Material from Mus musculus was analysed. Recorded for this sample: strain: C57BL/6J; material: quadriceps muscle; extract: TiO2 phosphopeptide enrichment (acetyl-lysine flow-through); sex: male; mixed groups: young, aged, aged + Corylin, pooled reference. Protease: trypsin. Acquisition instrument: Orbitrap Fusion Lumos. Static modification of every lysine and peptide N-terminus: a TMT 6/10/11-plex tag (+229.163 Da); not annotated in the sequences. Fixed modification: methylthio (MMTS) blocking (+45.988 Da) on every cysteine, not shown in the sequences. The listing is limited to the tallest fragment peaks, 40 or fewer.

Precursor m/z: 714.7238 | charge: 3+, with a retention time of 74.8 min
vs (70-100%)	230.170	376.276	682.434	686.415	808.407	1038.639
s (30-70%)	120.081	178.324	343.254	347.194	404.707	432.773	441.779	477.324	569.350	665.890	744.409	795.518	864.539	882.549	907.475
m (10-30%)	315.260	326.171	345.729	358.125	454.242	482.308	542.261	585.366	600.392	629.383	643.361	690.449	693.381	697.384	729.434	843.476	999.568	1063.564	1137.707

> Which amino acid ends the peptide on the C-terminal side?
K, that is, lysine.

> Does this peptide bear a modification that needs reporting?
Yes, list phosphorylation on S12 and oxidation on M13.

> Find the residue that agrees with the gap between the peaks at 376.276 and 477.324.
Peak-to-peak difference 101.048; matches threonine (T), residue mass 101.048.

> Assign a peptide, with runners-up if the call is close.
IPELLSVGVVDS[Phospho]M[Oxidation]TK
Confidence: 0.98

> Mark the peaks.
{"y1 +K": 376.28, "y2 +T": 477.32, "b1 +I": 343.25, "b3 +PE": 569.35, "b4 +L": 682.43, "b5 +L": 795.52, "b6 +S": 882.55, "b8 +VG": 1038.64, "b9 +V": 1137.71, "y4-H3PO4": 693.38, "y4-H3PO4²⁺": 347.19, "y5-H3PO4": 808.41, "y5-H3PO4²⁺": 404.71, "y6-H3PO4": 907.48, "y6-H3PO4²⁺": 454.24, "y8-H3PO4": 1063.56, "b6-H2O": 864.54, "a1": 315.26, "cleaved tag": 230.17}

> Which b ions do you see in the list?
b1, b3, b4, b5, b6, b8 and b9.

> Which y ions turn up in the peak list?
y1 and y2.

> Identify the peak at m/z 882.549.
m/z 882.549 is identified as b6, representing the first 6 residues (IPELLS), charge 1+.

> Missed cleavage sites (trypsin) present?
None were missed.